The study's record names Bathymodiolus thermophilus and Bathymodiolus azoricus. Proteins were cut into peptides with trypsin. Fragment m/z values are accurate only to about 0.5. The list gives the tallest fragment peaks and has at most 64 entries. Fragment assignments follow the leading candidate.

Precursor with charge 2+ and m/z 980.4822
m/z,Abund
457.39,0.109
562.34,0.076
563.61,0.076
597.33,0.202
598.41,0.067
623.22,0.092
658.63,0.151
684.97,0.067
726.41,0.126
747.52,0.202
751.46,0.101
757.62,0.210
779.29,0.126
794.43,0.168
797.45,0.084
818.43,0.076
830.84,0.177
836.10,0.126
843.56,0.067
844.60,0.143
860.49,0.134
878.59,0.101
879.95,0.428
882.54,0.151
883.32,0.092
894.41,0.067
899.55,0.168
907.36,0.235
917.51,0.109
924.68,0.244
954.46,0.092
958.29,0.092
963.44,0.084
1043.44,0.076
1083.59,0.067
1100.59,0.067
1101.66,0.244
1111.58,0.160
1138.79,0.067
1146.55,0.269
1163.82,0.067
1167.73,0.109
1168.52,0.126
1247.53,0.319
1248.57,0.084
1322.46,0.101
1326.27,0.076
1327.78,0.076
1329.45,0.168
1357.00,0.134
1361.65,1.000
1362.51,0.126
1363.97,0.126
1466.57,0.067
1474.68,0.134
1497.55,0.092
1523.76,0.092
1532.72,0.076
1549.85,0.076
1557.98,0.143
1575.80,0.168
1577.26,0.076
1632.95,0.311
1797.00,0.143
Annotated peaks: 597.33 is y5, 598.41 is y5 M+1, 726.41 is y6, 779.29 is y7-H2O or y14-H2O++, 797.45 is y7, 836.10 is y15-H2O++, 843.56 is b8-NH3, 860.49 is b8, 1083.59 is y10-NH3, 1100.59 is y10, 1146.55 is b11-NH3, 1247.53 is y11, 1248.57 is y11 M+1, 1361.65 is y12, 1362.51 is y12 M+1, 1474.68 is y13, 1532.72 is b15-NH3, 1549.85 is b15, 1575.80 is y14, 1632.95 is b16-H2O
Hits: {"IASLTLNFDTSAEGETYK": "high"}
Formula: C86H134N20O32 | Calculated mass: 1958.9473 Da | Precursor mass error: +1.3 ppm | Measured neutral mass: 1958.950 Da | Order not shown by the fragments: I1-L4, D9-S11, G14-E15, T16-K18